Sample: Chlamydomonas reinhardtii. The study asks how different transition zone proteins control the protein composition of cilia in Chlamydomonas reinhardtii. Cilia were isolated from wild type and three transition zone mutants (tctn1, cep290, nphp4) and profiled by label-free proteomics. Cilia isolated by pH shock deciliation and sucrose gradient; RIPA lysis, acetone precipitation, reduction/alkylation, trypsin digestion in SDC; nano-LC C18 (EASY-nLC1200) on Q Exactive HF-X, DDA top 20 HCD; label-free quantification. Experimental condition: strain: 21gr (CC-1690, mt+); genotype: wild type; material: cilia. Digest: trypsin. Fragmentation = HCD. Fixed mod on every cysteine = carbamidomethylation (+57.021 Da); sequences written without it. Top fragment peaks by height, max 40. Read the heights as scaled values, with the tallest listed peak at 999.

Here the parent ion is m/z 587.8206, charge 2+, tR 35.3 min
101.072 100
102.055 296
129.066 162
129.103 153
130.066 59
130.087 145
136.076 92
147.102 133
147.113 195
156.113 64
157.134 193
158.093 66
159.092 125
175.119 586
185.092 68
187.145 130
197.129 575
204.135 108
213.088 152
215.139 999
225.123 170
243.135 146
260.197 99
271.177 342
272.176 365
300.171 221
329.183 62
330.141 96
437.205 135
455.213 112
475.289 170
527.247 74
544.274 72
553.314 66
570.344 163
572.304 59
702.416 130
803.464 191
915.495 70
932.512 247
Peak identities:
| m/z | ion |
|---|---|
| 147.113 | y1 +K |
| 260.197 | y2 +I |
| 475.289 | y4 +SQ |
| 702.416 | y6 +IN |
| 803.464 | y7 +T |
| 932.512 | y8 +E |
| 243.135 | b2 +EI |
| 129.103 | y1-18 |
| 130.087 | y1-17 |
| 572.304 | y5-17 |
| 225.123 | b2-18 |
| 455.213 | b4-18 |
| 102.055 | a1 |
| 215.139 | a2 |
| 329.183 | int. TIN |
| 330.141 | int. NSQ |
| 101.072 | immonium Q |
Interpretation: EIETINSQIK (confidence 0.99)
Modifications: none
Chemical formula: C50H87N13O19
Theoretical neutral mass: 1173.6241 Da
Mass error: +2.2 ppm
Cleavages seen: 6 of 9
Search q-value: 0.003
Organism: Chlamydomonas reinhardtii
Precursor neutral mass: 1173.627 Da
Order not shown by the fragments: E1-I2, I5-N6, S7-Q8